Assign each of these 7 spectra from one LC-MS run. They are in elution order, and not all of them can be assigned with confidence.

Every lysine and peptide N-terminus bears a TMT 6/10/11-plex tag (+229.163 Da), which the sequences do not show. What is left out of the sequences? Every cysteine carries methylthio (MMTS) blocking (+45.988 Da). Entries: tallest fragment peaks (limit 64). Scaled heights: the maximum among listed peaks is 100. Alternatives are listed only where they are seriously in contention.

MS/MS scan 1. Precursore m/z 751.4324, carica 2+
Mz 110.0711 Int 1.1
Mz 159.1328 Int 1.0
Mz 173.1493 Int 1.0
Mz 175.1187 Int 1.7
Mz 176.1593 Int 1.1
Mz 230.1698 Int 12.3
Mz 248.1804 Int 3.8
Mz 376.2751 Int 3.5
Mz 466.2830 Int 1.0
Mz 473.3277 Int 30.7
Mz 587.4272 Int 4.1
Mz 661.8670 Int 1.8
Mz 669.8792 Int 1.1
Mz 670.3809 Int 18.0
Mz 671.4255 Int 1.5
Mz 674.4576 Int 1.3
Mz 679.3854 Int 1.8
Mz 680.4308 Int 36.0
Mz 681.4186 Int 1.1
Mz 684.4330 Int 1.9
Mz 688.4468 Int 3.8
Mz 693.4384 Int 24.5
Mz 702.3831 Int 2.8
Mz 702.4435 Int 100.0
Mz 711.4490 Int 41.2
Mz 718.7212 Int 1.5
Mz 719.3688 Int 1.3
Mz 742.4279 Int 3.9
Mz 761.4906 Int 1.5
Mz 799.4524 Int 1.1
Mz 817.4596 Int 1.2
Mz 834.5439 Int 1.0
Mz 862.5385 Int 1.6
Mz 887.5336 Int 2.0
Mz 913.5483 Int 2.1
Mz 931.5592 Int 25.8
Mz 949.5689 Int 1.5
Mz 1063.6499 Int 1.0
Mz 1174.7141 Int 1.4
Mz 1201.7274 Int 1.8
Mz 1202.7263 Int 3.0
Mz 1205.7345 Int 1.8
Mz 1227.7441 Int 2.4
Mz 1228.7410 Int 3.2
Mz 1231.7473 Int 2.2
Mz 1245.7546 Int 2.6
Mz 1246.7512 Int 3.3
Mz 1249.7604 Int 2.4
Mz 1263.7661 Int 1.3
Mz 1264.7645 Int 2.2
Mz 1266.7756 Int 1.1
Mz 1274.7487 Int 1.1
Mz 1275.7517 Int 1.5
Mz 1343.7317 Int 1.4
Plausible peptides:
1) KSSTS[+79.9663]PK (very strong)
Elemental formula: C54[13C]12H116N12[15N]3O21P; Intensity explained: 50%; Backbone bonds with an ion: 6 of 6; Observed mass: 1500.850 Da
Fragment annotation: y1 +K (376.2751), y2 +P (473.3277), b1 +K (587.4272), b2 +S (674.4576), b3 +S (761.4906), b4 +T (862.5385), y6-H3PO4 (817.4596), b5-H3PO4 (931.5592), b5-H3PO4++ (466.2830), a4 (834.5439), prec-H3PO4++ (702.4435), prec-H2O++ (742.4279), intact tag (230.1698)

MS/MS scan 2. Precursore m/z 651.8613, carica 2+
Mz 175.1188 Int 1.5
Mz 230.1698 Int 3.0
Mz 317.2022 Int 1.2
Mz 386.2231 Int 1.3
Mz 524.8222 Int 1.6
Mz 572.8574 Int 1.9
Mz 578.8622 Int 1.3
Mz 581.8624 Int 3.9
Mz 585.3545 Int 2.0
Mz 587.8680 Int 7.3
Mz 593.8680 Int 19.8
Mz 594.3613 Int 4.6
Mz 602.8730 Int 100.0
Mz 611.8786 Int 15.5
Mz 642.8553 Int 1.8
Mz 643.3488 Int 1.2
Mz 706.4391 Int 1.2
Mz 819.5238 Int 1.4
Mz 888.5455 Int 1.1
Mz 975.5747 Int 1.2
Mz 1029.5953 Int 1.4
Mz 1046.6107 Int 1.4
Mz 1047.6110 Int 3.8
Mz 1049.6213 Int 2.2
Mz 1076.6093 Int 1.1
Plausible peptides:
1) SS[+79.9663]ISSKR (strong)
Elemental formula: C46[13C]8H98N13[15N]2O19P; Intensity explained: 62%; Backbone bonds with an ion: 4 of 6; Protein's organism: Mus musculus; Observed mass: 1301.708 Da
Fragment annotation: y1 +R (175.1188), y4 +SSK (706.4391), y5 +I (819.5238), b1 +S (317.2022), y6-H3PO4 (888.5455), b2-H3PO4 (386.2231), prec-H3PO4++ (602.8730), prec-H2O++ (642.8553), prec-NH3++ (643.3488), intact tag (230.1698)

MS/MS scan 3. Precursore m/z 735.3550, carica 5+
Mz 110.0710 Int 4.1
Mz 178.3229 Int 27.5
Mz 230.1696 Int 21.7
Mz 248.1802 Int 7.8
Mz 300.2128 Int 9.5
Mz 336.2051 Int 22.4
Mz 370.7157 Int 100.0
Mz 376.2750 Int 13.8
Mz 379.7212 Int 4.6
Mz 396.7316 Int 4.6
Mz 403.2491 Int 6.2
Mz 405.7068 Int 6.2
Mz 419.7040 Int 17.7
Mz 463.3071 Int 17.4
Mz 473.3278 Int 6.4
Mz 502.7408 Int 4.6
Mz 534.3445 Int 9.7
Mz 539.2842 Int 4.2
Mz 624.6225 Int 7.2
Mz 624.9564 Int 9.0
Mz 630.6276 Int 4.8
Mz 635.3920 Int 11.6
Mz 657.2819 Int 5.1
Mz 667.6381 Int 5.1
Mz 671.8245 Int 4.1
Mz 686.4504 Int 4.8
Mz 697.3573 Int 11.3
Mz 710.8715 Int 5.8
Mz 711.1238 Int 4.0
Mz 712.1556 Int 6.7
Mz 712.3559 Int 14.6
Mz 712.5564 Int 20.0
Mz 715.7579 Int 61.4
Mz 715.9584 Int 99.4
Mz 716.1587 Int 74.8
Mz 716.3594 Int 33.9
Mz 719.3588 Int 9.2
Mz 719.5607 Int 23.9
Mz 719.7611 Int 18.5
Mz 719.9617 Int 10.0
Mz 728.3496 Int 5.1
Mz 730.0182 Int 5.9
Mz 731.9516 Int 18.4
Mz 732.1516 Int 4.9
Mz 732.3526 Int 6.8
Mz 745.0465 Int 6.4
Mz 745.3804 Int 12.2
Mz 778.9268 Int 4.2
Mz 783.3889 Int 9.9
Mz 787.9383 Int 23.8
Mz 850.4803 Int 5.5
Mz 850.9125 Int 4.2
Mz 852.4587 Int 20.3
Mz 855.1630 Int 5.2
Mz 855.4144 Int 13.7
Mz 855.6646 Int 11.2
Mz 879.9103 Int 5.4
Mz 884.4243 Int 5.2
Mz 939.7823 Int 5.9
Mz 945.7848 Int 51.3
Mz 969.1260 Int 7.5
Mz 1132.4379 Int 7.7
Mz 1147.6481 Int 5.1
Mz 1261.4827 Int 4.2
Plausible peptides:
1) GLRDS[+79.9663]PSSSEDREEDEPSSRPVTSQTASK (strong)
Elemental formula: C140[13C]8H245N42[15N]2O62P; Intensity explained: 70%; Backbone bonds with an ion: 14 of 28; Protein's organism: Mus musculus; Observed mass: 3671.739 Da
Fragment annotation: y1 +K (376.2750), y2 +S (463.3071), y3 +A (534.3445), y4 +T (635.3920), y6 +SQ (850.4803), y9 +PVT (1147.6481), y13++ (787.9383), y14++ +E (852.4587), y18+++ (745.0465), y19+++ +D (783.3889), y21+++ +SE (855.4144), y22+++ +S (884.4243), y24+++ +PS (945.7848), b4++ (336.2051), b5++ +S[+79.9663] (419.7040), b15+++ (657.2819), y13-H2O++ (778.9268), b5-H3PO4++ (370.7157), b7-H2O++ (502.7408), b11-H3PO4++ (671.8245), prec-H3PO4^5 (715.7579), prec-NH3^5 (731.9516), intact tag (230.1696), prec-H3PO4^5 isotope (715.9584), prec-H3PO4^5 2nd isotope (716.1587), prec-H3PO4^5 3rd isotope (716.3594), prec-NH3^5 isotope (732.1516), prec-NH3^5 2nd isotope (732.3526), y18+++ isotope (745.3804)

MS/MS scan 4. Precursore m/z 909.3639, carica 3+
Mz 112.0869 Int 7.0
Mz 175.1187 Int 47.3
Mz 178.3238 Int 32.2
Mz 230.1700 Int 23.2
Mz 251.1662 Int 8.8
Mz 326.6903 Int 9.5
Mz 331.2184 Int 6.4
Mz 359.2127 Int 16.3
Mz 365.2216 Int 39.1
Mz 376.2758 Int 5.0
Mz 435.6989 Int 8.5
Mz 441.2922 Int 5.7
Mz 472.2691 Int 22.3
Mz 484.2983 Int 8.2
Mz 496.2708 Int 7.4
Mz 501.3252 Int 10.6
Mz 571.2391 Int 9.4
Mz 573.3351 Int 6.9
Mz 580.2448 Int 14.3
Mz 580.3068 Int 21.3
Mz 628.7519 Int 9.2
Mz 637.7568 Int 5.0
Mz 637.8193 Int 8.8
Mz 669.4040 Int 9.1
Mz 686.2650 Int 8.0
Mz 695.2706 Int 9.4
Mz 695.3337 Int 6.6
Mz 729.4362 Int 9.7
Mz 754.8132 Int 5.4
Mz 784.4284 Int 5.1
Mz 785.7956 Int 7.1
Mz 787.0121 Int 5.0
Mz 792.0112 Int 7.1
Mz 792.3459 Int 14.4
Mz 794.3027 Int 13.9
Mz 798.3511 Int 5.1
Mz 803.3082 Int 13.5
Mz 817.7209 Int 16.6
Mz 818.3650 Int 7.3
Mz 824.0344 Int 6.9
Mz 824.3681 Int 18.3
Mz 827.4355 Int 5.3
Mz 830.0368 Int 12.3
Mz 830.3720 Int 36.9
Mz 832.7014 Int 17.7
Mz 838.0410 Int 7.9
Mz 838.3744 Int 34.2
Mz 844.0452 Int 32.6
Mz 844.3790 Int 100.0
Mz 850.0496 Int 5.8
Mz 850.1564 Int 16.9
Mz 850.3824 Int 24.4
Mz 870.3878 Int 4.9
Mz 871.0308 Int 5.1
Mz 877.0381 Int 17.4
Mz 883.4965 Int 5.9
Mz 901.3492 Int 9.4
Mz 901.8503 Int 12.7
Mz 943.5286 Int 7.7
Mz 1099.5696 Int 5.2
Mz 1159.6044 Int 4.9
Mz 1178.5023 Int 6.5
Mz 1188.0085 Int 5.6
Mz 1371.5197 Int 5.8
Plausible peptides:
1) EHRCS[+79.9663]SS[+79.9663]DDDTDVDVEGLRR (weak)
2) EHRCS[+79.9663]S[+79.9663]SDDDTDVDVEGLRR (weak)
3) EHRCSS[+79.9663]S[+79.9663]DDDTDVDVEGLRR (very weak)
The fragments leave the site open.
Protein's organism: Mus musculus; Observed mass: 2725.070 Da
Fragment annotation (top candidate): y1 +R (175.1187), y2 +R (331.2184), y4 +GL (501.3252), y4++ (251.1662), y6 +VE (729.4362), y6++ (365.2216), y8 +VD (943.5286), y8++ (472.2691), y10 +TD (1159.6044), y10++ (580.3068), y11++ +D (637.8193), y12++ +D (695.3337), b1 +E (359.2127), b2 +H (496.2708), b3++ +R (326.6903), y4-NH3 (484.2983), y7-NH3 (827.4355), b5-H3PO4 (870.3878), b5-H3PO4++ (435.6989), imm(R-NH3) (112.0869), intact tag (230.1700)

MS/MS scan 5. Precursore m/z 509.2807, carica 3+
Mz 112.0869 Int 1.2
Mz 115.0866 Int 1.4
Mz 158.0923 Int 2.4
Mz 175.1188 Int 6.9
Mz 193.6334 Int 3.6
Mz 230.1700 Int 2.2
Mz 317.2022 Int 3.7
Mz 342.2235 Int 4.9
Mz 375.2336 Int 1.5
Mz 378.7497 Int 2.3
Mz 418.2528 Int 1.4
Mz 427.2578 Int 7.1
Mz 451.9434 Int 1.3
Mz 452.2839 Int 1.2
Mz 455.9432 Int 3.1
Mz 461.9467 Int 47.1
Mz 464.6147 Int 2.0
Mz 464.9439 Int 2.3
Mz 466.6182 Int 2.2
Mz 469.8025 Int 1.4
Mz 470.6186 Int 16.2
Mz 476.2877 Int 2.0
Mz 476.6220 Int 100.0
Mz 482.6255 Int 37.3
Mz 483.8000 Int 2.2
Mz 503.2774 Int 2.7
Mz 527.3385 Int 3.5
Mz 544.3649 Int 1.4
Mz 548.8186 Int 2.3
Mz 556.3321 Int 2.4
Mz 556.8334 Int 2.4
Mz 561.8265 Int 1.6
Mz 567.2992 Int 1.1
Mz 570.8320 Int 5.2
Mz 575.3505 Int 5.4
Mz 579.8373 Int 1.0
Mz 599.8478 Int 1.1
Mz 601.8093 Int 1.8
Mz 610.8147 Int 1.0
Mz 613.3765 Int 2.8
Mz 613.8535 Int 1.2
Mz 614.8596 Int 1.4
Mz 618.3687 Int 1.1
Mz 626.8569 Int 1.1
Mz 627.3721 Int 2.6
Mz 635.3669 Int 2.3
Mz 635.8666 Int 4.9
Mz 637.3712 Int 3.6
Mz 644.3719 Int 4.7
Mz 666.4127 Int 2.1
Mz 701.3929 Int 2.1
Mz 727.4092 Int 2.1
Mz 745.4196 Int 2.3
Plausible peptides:
1) SPLRTS[+79.9663]LSSLR (strong)
2) SPLRT[+79.9663]SLSSLR (very weak)
The fragments leave the site open.
Elemental formula: C59[13C]4H114N18[15N]O22P; Intensity explained: 52%; Backbone bonds with an ion: 6 of 10; Protein's organism: Mus musculus; Observed mass: 1524.820 Da
Fragment annotation (top candidate): y1 +R (175.1188), y3 +SL (375.2336), y5 +LS (575.3505), b1 +S (317.2022), b3 +PL (527.3385), b4++ +R (342.2235), y1-NH3 (158.0923), y6-H3PO4 (644.3719), y7-H3PO4 (745.4196), y10-H3PO4++ (556.3321), b4-NH3 (666.4127), b6-H3PO4++ (427.2578), b7-H3PO4++ (483.8000), b8-H2O++ (567.2992), b9-H3PO4++ (570.8320), b9-H2O++ (610.8147), b10-H3PO4++ (627.3721), prec-H3PO4+++ (476.6220), prec-H2O+++ (503.2774), imm(R-NH3) (112.0869), intact tag (230.1700), y10-H3PO4++ isotope (556.8334)

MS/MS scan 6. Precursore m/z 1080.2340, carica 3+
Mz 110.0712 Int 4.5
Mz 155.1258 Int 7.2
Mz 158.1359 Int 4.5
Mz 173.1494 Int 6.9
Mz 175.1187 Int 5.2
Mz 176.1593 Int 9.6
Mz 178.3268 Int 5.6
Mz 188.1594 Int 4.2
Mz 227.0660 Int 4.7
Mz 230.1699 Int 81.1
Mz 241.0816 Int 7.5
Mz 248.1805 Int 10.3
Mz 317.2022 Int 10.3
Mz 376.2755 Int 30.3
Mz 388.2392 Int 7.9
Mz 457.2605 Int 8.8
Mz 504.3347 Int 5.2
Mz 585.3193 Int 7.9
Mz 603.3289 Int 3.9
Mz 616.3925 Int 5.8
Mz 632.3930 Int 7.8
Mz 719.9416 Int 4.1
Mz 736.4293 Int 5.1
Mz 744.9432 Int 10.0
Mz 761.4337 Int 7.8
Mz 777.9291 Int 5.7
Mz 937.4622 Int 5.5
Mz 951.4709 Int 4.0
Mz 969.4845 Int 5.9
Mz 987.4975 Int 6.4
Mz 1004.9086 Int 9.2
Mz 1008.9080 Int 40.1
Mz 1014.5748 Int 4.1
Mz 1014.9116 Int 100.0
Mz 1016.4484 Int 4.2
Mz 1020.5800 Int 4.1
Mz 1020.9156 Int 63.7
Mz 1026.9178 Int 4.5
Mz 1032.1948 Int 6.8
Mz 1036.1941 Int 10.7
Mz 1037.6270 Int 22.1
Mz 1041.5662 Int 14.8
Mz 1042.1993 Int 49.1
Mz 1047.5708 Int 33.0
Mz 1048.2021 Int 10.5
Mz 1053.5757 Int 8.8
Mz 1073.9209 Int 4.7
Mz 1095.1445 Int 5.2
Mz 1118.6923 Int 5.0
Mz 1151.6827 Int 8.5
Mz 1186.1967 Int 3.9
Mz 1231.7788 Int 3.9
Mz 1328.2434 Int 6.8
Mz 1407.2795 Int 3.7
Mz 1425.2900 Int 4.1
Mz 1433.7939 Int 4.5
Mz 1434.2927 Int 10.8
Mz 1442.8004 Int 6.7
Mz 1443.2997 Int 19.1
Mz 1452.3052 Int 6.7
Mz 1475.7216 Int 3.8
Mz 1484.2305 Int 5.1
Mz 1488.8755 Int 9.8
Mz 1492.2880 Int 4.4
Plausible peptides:
1) SASQS[+79.9663]S[+79.9663]LDKLDQELKEQQK (moderate)
2) SAS[+79.9663]QSS[+79.9663]LDKLDQELKEQQK (very weak)
The fragments leave the site open.
Protein's organism: Mus musculus; Observed mass: 3237.680 Da
Fragment annotation (top candidate): y1 +K (376.2755), y2 +Q (504.3347), y3 +Q (632.3930), y4 +E (761.4337), y5 +K (1118.6923), y6 +L (1231.7788), y6++ (616.3925), y8 +QE (1488.8755), y8++ (744.9432), y11++ +KLD (1037.6270), y12++ +D (1095.1445), y13++ +L (1151.6827), b1 +S (317.2022), b2 +A (388.2392), b4 +SQ (603.3289), y8-NH3++ (736.4293), y14-H3PO4++ (1186.1967), b3-H2O (457.2605), b4-H2O (585.3193), prec-H3PO4+++ (1047.5708), intact tag (230.1699)

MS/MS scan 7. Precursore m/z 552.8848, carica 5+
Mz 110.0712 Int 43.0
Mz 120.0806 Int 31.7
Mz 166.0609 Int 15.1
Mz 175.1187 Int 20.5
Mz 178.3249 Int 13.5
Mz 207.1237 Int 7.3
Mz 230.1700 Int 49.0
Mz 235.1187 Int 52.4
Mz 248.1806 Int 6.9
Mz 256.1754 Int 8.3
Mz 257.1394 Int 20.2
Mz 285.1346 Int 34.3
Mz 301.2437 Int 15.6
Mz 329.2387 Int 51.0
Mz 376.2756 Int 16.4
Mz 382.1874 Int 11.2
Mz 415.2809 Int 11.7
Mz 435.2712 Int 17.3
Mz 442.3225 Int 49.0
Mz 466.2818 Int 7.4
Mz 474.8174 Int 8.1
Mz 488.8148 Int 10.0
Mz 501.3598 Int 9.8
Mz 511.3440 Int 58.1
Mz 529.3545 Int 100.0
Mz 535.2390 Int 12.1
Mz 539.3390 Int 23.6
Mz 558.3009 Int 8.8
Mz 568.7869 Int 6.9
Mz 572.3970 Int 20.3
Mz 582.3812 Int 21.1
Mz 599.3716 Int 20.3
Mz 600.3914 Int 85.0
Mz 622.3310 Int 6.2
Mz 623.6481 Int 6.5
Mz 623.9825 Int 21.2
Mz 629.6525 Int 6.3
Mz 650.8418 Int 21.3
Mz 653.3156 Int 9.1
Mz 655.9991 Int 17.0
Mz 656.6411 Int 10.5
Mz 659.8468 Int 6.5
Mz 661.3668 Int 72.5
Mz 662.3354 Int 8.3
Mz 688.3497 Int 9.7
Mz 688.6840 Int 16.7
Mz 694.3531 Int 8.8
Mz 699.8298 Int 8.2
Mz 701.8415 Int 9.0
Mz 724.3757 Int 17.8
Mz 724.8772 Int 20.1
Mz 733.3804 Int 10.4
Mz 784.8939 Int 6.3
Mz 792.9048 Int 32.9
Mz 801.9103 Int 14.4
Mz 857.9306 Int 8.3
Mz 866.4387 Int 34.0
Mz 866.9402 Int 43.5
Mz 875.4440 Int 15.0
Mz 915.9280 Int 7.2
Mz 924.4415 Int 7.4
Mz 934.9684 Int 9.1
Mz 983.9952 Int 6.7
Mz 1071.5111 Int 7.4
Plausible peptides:
1) VLSAPPHFHFGQTNRT[+79.9663]PEFLR (moderate)
2) VLSAPPHFHFGQT[+79.9663]NRTPEFLR (very weak)
The fragments leave the site open.
Protein's organism: Mus musculus; Observed mass: 2759.388 Da
Fragment annotation (top candidate): y1 +R (175.1187), y3 +FL (435.2712), y5 +PE (661.3668), y11++ (699.8298), b1 +V (329.2387), b2 +L (442.3225), b3 +S (529.3545), b4 +A (600.3914), b7++ +PPH (466.2818), y9-H3PO4++ (558.3009), y10-H3PO4++ (622.3310), y11-H3PO4++ (650.8418), y12-H3PO4++ (724.3757), y13-H3PO4++ (792.9048), y14-H3PO4++ (866.4387), y15-H3PO4++ (934.9684), b3-H2O (511.3440), b4-H2O (582.3812), a1 (301.2437), a3 (501.3598), a4 (572.3970), int PH-CO (207.1237), int PH (235.1187), int HF-CO (257.1394), int HF (285.1346), int PHF (382.1874), imm(H) (110.0712), imm(F) (120.0806), intact tag (230.1700), y12-H3PO4++ isotope (724.8772), y14-H3PO4++ isotope (866.9402)

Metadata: organism=Mus musculus. The sample: strain: C57BL/6J; material: quadriceps muscle; extract: TiO2 phosphopeptide enrichment (acetyl-lysine flow-through); sex: female; mixed groups: young, aged, aged + Corylin, pooled reference. Protein cleavage by trypsin. Analysis was carried out on Orbitrap Fusion Lumos.